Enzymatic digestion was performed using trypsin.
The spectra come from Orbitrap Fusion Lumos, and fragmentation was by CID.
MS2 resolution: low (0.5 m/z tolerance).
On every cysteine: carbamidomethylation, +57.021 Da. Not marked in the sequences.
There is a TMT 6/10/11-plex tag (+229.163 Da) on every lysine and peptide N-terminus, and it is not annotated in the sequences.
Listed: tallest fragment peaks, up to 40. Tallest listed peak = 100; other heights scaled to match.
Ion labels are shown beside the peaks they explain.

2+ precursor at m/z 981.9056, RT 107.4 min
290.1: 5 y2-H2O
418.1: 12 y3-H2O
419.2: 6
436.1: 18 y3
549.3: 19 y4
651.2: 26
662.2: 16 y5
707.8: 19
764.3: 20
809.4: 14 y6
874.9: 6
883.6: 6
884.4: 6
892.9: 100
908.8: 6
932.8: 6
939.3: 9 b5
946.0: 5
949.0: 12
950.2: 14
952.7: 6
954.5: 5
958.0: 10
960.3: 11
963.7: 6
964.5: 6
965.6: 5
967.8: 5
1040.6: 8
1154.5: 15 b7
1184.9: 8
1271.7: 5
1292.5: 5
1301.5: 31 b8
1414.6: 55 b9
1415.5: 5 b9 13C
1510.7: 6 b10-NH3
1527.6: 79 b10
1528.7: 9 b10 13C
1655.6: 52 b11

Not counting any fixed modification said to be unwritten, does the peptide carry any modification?
The answer is no.

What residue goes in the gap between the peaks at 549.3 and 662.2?
Measured gap 112.9 versus residue mass 113.1: a match to leucine or isoleucine (L/I).

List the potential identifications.
CNCDCTNFLLQEC
Confidence: 0.99
Alternative assignments: n/a